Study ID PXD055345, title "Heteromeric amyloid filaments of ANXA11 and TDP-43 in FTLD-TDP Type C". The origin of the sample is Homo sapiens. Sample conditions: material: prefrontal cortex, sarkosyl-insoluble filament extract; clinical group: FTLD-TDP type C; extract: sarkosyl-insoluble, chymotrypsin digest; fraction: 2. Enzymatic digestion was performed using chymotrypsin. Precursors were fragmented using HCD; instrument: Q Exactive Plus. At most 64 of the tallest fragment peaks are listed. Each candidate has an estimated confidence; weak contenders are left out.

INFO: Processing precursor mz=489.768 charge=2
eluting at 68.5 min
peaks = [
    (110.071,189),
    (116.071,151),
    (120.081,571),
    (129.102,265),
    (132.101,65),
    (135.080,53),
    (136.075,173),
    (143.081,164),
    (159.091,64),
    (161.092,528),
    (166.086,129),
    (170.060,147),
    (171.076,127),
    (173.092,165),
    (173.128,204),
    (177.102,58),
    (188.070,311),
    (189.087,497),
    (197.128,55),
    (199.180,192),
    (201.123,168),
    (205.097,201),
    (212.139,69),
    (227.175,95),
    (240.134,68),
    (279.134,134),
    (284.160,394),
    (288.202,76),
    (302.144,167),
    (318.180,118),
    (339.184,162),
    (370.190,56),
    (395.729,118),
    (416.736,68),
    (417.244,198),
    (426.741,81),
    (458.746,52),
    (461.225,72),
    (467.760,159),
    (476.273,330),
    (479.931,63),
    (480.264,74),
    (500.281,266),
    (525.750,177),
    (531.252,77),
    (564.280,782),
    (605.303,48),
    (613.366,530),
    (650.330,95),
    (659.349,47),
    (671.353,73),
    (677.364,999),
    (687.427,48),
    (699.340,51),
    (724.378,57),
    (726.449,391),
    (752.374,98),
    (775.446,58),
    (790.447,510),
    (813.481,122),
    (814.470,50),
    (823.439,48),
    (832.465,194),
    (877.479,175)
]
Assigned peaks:
132.101 → y1
161.092 → a2
171.076 → b2-H2O
189.087 → b2
284.160 → b3-H2O
288.202 → y2
339.184 → y5++
395.729 → y6++
417.244 → y3
500.281 → y4-CH4SO
564.280 → y4
613.366 → y5-CH4SO
659.349 → y5-H2O
677.364 → y5
726.449 → y6-CH4SO
790.447 → y6
813.481 → y7-CH4SO
877.479 → y7
Best candidate: TSLLM(ox)ERL 99%
Share of listed intensity explained: 50% | Bonds covered: 7 of 7 | Residues whose order the peaks leave open: none